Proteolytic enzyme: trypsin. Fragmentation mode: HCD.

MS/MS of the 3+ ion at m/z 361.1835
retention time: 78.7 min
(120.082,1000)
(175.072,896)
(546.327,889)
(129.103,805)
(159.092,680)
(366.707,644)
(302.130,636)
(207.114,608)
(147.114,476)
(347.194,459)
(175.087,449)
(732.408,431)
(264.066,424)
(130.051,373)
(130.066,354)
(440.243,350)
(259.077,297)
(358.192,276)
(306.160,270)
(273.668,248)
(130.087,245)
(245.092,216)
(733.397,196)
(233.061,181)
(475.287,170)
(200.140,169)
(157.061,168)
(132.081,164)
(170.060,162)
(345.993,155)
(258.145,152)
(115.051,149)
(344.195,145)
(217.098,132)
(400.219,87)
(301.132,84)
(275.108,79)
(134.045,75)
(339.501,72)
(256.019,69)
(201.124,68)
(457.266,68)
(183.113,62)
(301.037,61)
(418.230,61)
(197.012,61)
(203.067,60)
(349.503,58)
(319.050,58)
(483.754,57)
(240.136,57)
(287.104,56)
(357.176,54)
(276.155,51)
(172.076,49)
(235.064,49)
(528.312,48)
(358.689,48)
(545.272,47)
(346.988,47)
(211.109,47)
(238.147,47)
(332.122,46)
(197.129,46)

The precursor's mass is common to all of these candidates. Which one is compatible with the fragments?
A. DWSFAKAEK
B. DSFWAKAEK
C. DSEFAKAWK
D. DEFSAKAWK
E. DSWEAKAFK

(B)

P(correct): 0.99
Fragment ions:
120.082 Imm-F
175.072 a2+
546.327 y5+
129.103 y1-H2O+
159.092 Imm-W
366.707 y6++
147.114 y1+
347.194 y3+
732.408 y6+
130.066 y2-NH3++
440.243 y7++
358.192 y6-NH3++
273.668 y5++
130.087 y1-NH3+
475.287 y4+
200.140 int(AK)
258.145 y2-H2O+
400.219 int(AKAE)
203.067 b2+
483.754 y8++
276.155 y2+
528.312 y5-H2O+
238.147 y4++
332.122 b3-H2O+